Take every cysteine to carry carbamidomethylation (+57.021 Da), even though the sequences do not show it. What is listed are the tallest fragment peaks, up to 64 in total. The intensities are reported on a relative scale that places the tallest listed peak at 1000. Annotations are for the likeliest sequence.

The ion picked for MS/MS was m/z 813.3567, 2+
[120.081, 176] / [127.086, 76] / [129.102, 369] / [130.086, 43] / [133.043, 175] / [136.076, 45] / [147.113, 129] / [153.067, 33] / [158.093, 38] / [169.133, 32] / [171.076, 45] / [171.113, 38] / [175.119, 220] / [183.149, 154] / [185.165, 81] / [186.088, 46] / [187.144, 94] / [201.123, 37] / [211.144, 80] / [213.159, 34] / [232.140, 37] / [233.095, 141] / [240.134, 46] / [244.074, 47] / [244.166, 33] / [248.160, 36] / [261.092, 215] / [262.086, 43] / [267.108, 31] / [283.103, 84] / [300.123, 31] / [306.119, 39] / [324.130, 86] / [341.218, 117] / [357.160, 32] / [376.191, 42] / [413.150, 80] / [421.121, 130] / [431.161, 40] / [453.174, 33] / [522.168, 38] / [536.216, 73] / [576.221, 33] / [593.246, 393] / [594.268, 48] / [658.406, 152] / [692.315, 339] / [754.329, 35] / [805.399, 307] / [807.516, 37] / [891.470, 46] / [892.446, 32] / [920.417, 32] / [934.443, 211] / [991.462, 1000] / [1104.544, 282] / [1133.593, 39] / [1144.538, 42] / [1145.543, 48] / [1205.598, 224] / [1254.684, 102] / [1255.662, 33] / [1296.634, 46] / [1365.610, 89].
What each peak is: 175.119 -> y1; 232.140 -> y2; 376.191 -> y4; 593.246 -> y6; 692.315 -> y7; 805.399 -> y8; 934.443 -> y9; 991.462 -> y10; 1104.544 -> y11; 1205.598 -> y12; 1365.610 -> y13; 261.092 -> b2; 421.121 -> b3; 522.168 -> b4; 158.093 -> y1-17; 576.221 -> y6-17; 233.095 -> a2; 171.113 -> LG internal; 185.165 -> IV-28 internal; 213.159 -> IV internal; 244.074 -> CT-18 internal; 262.086 -> CT internal; 133.043 -> C(cam) immonium
Interpretation: MECTLGEIVGCGSGR [0.99]
Modified residues: only the fixed ones | Chemical formula: C63H108N20O24S3 | Calculated mass: 1624.7007 Da | Intensity explained: 60% | Backbone bonds with an ion: 11 of 14 | Protein match: C2 domain-containing protein (DPMN_004836, A0A9D4MSB7) | Protein positions: 83-97

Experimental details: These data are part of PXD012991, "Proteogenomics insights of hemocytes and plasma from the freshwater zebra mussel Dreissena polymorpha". The specimen is from Dreissena polymorpha. The proteins had been digested by trypsin. MS instrument: Q Exactive.